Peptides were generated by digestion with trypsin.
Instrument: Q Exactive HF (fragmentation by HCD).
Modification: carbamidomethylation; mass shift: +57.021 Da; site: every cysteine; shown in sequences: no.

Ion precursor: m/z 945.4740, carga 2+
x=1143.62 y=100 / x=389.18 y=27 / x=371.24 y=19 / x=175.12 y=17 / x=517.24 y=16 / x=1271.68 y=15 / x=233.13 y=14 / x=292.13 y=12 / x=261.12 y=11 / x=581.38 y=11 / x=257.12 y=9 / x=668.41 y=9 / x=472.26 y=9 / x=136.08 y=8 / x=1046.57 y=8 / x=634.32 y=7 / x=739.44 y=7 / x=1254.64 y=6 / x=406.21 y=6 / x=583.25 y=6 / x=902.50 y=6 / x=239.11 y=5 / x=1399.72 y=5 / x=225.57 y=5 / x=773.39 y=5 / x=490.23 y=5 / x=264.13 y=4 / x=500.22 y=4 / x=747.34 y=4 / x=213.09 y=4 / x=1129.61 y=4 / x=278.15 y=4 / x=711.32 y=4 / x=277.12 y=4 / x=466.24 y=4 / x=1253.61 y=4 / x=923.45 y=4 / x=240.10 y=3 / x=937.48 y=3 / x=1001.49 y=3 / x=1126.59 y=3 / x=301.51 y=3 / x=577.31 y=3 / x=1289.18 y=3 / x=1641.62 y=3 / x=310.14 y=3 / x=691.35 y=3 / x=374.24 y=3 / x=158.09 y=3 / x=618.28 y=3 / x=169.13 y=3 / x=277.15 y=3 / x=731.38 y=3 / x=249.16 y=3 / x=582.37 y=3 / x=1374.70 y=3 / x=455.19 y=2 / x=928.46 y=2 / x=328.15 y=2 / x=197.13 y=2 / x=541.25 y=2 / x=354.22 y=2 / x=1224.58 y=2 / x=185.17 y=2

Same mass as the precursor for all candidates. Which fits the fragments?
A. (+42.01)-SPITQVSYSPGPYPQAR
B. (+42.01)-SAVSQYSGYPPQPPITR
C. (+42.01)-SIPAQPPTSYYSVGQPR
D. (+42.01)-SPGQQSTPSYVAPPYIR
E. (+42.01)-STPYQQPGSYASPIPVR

Choice E, (+42.01)-STPYQQPGSYASPIPVR. Matched ions (b and y): 3 for A, 1 for B, 1 for C, 1 for D and 11 for E.

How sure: very high, 99%
Ions assigned: 136.08 immonium Y, 158.09 y1-NH3, 169.13 int. PV-CO, 175.12 y1, 197.13 int. PV, 213.09 b2-H2O, 233.13 int. PY-CO, 257.12 int. QQ, 261.12 int. PY, 264.13 int. YQ-CO, 292.13 int. YQ, 310.14 b3-H2O, 328.15 b3, 354.22 y3-NH3, 371.24 y3, 389.18 int. PYQ, 490.23 int. TPYQ, 517.24 int. PYQQ, 581.38 y5, 668.41 y6, 739.44 y7, 747.34 b6, 773.39 y14-NH3(2+), 1046.57 y10, 1126.59 y11-NH3, 1143.62 y11, 1254.64 y12-NH3, 1271.68 y12, 1399.72 y13